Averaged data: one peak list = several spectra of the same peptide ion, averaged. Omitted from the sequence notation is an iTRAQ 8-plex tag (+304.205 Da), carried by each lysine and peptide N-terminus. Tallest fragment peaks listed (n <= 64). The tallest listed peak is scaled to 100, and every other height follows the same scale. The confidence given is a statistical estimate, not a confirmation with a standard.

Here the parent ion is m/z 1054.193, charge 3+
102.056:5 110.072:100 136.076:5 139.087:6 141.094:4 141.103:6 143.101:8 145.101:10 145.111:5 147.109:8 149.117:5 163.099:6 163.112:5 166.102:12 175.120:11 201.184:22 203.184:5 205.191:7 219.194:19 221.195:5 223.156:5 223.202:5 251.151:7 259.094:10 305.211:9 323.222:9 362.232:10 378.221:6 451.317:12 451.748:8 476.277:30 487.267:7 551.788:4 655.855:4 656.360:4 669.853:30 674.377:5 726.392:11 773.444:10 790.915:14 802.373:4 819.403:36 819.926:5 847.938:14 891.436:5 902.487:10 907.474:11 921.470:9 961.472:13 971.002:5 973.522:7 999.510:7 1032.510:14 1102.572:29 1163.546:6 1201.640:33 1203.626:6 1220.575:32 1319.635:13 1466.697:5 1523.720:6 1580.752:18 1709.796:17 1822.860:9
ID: GNPTVEAEVHLEGGFVGMAAAPSGASTGSR
Confidence in the match: high
Lower-ranked matches: -
Mods: only the fixed ones | Molecular formula: C127[13C]7H214N39[15N]O46S | Monoisotopic mass: 3159.5562 Da | Intensity explained: 70% | From protein: Enolase (eno, P0A6P9) | Position in protein: 17-46
Fragment annotation:
ion	m/z
y1	175.120
y9	819.403
y11	961.472
y12	1032.510
y13	1163.546
y14	1220.575
y15	1319.635
y16	1466.697
y17	1523.720
y18	1580.752
y19	1709.796
y20	1822.860
b1	362.232
b2	476.277
b4	674.377
b5	773.444
b6	902.487
b7	973.522
b8	1102.572
b9	1201.640
b10^2	669.853
b11^2	726.392
b12^2	790.915
b14^2	847.938
b15^2	921.470
b16^2	971.002
b17^2	999.510
y9-NH3	802.373
b4-H2O	656.360
HL-CO internal	223.156
HL internal	251.151
imm E	102.056
imm H	110.072
intact tag	305.211

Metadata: Species sampled: Escherichia coli. Fragmentation | HCD.